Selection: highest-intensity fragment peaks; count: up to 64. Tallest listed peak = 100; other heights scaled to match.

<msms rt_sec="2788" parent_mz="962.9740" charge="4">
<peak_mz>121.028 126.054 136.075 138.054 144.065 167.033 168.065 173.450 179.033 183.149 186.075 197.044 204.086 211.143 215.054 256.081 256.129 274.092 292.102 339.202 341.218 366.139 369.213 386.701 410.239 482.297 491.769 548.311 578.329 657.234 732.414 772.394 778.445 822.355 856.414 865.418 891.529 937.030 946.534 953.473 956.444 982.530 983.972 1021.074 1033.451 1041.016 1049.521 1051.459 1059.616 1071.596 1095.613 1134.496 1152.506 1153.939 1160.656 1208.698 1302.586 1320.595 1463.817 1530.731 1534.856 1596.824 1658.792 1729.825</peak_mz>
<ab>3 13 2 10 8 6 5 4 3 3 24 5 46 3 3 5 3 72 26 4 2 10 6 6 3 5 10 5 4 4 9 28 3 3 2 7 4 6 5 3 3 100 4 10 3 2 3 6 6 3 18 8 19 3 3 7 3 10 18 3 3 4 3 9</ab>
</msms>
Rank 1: none found
Precursor neutral mass: 3847.867 Da

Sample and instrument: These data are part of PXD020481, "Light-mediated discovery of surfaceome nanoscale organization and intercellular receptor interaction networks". Thiorhodamine-coupled holo-transferrin in D2O PBS ± 5 mM biocytin-hydrazide, illuminated at 590 nm for 15 min or kept dark; trypsin digest, C18 cleanup; nanoLC C18 reversed phase, Orbitrap DDA, HCD; open modification search. Sample details: organism: Homo sapiens; material: purified holo-transferrin coupled to thiorhodamine singlet oxygen generator; biocytin-hydrazide: none; method: nanoLC reversed phase C18, Orbitrap Fusion Lumos, data-dependent acquisition. Enzymatic digestion was performed using trypsin. Ion dissociation was performed by HCD.